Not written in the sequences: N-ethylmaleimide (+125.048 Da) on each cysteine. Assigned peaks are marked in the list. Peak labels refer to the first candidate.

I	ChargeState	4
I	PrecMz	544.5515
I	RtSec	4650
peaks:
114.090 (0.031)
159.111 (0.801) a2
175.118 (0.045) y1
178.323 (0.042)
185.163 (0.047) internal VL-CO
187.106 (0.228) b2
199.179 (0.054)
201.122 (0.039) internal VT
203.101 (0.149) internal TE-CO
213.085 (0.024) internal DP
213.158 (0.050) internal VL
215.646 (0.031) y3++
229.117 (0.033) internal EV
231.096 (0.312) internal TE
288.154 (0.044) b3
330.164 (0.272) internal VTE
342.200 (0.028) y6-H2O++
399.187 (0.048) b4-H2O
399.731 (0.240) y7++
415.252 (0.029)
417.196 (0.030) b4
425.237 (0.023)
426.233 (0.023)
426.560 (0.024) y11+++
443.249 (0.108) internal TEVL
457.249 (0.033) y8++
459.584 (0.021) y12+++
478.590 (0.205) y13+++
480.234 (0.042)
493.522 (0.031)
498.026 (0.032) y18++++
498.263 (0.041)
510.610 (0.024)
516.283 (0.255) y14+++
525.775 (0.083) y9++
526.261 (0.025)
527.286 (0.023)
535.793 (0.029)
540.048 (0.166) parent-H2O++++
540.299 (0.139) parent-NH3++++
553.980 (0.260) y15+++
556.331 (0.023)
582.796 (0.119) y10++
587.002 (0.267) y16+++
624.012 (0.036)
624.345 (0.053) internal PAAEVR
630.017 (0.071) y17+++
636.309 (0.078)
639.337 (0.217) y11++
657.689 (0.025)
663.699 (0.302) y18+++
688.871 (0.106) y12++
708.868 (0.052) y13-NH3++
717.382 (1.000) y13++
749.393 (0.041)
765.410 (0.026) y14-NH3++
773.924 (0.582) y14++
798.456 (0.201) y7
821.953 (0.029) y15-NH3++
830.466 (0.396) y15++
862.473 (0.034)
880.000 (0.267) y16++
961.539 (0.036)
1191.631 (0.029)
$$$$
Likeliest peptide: SVTEVLIGVLNHDPAAEVRR (prob. 0.99)
PTMs: none
Chemical formula: C94H159N29O30
Calculated mass: 2174.1808 Da
Error: -1.8 ppm
Share of listed intensity explained: 91%
Bonds covered: 14 of 19
Neutral mass: 2174.177 Da

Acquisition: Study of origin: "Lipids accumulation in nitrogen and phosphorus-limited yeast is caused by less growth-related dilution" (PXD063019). Species in the dataset: Yarrowia lipolytica and Rhodotorula toruloides. Conditions of this sample: strain: IFO0880; material: cells; method: label-free data-dependent acquisition, Orbitrap Fusion Lumos. The proteins were cleaved with trypsin. Fragmentation = HCD.